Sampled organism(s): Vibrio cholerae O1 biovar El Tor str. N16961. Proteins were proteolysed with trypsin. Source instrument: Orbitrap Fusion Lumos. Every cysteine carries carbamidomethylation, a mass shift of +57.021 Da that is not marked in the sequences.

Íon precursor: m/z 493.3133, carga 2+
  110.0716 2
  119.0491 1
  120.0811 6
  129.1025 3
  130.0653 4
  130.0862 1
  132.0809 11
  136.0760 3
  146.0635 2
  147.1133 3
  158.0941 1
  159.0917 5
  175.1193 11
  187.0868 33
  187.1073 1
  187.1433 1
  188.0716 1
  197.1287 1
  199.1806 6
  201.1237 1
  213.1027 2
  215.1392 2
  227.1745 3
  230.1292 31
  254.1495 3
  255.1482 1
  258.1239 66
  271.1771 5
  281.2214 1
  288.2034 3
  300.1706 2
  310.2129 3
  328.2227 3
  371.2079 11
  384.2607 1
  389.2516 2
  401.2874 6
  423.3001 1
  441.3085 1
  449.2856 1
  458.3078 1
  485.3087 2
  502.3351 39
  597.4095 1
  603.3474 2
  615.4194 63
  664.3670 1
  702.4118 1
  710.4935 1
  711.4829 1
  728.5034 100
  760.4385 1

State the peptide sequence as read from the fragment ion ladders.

The precursor m/z of 493.3133 at charge 2+ translates to a neutral mass of 984.612 Da.

The y series is read from the C-terminus and starts from water plus a proton (19.018):
y1 175.1193: +156.1015 = R
y2 288.2034: +113.0841 = L/I
y3 401.2874: +113.0840 = L/I
y4 502.3351: +101.0477 = T
y5 615.4194: +113.0843 = L/I
y6 728.5034: +113.0840 = L/I
Intact peptide (MH+) less the final y ion: 257.12 = a gap consistent with A + W, or E + Q

Starting from a proton (1.007), the b series reads from the N-terminus:
b2 258.1239: +257.1166 = a gap consistent with A + W, or E + Q
b3 371.2079: +113.0840 = L/I

That gives [257.1166]LLTLLR; these steps do not settle the rest. Leu and Ile weigh the same, so both are written L.

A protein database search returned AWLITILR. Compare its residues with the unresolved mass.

257.1166 = AW (calculated 257.116)
Whole peptide: calculated 984.612 Da, measured 984.612.

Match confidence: 0.99
Identified fragments: y1-NH3+ at 158.09, imm(W) at 159.09, y1+ at 175.12, internal-IT-CO at 187.14, internal-IT-H2O at 197.13, internal-LI-CO at 199.18, internal-IT at 215.14, internal-LI at 227.17, a2+ at 230.13, b2+ at 258.12, y2-NH3+ at 271.18, y2+ at 288.20, internal-WL at 300.17, internal-LIT-H2O at 310.21, internal-LIT at 328.22, b3+ at 371.21, y3-NH3+ at 384.26, y3+ at 401.29, internal-LITI at 441.31, y7-NH3++ at 449.29, y4-NH3+ at 485.31, y4+ at 502.34, y5-H2O+ at 597.41, y5+ at 615.42, y6-H2O+ at 710.49, y6-NH3+ at 711.48, y6+ at 728.50